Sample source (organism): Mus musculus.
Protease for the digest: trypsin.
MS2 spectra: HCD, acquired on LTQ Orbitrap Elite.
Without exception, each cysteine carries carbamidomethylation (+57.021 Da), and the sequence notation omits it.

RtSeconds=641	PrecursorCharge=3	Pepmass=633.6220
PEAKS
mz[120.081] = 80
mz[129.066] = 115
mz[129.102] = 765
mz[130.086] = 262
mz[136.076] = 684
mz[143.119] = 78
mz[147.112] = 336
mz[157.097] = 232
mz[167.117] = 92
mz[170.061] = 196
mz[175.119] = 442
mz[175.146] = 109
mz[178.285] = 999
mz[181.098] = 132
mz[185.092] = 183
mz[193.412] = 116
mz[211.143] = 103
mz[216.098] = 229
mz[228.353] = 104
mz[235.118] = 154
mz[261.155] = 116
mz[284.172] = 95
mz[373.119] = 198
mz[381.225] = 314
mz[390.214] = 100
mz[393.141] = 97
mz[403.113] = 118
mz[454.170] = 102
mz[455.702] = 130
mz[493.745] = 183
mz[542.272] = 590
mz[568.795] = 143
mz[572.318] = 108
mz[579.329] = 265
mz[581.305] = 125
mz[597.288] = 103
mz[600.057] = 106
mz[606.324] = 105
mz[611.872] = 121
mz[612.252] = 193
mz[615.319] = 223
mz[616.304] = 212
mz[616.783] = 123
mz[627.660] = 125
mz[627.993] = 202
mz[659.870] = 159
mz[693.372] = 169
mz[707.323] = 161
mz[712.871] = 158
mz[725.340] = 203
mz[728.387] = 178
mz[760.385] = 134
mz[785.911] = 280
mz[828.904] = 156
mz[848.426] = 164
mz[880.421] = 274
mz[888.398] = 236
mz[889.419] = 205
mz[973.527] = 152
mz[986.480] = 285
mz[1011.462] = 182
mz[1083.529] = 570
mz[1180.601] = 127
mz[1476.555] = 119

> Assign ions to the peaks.
147.112 is y1+ +K; 284.172 is y2+ +H; 381.225 is y3+ +P; 579.329 is y5+ +PT; 880.421 is y8+ +GDE; 1011.462 is y9+ +M; 612.252 is b5+; 725.340 is b6+ +L; 888.398 is b7+ +Y; 129.102 is y1-H2O+; 130.086 is y1-NH3+; 707.323 is b6-H2O+; 136.076 is imm Y

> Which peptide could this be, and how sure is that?
CVHQSLYMGDEPTPHK (confidence 0.99)

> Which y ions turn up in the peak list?
y1, y2, y3, y5, y8 and y9.

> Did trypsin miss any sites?
Zero missed sites.

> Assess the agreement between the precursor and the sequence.
The theoretical m/z is 633.6223, which gives an error of -0.5 ppm.